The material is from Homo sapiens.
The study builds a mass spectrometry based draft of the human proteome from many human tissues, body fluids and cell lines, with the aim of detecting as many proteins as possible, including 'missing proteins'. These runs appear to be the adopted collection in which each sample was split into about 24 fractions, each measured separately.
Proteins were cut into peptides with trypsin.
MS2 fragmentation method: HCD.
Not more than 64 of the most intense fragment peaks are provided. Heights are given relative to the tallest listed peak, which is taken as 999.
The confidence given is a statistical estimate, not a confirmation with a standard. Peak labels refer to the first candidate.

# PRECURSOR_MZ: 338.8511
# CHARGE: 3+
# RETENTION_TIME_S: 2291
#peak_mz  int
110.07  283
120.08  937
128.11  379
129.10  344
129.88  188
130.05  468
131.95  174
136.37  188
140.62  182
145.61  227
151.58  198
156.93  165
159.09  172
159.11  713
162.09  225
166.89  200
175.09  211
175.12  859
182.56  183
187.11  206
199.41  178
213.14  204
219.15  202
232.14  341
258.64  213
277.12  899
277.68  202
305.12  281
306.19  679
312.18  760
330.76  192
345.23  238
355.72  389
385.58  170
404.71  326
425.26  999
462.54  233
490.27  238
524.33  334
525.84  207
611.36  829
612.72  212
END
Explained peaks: [(175.12, "y1 +R"), (312.18, "y2 +H"), (425.26, "y3 +L"), (213.14, "y3^2"), (524.33, "y4 +V"), (611.36, "y5 +S"), (306.19, "y5^2"), (355.72, "y6^2 +V"), (305.12, "b2 +(ac)-DF"), (130.05, "a1"), (277.12, "a2"), (159.11, "VS-CO internal"), (187.11, "VS internal"), (110.07, "imm. H"), (120.08, "imm. F")]
Peptide: (ac)-DFVSVLHR [0.99]
Residues whose order the peaks leave open: D1-F2